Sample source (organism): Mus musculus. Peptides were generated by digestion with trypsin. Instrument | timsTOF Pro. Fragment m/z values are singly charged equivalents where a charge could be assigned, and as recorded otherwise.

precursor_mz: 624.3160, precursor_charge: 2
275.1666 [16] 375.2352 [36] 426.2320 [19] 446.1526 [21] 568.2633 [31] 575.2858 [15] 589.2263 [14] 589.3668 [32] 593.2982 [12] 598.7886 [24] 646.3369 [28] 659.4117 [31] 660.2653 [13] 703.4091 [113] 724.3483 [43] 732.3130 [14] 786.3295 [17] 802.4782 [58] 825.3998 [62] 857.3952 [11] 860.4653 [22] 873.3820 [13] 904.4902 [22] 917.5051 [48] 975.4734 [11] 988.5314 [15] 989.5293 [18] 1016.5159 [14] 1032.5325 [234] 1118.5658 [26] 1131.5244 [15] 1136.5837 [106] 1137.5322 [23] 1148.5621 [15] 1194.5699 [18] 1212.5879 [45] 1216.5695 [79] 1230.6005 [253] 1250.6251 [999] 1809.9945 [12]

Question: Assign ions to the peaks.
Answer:
* 375.2352 = y3
* 589.3668 = y4
* 703.4091 = y5
* 802.4782 = y6
* 917.5051 = y7
* 1032.5325 = y8
* 446.1526 = b4

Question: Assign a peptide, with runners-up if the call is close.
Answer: SQDDVNK[hydroxyisobutyryl]ISR (confidence 0.90)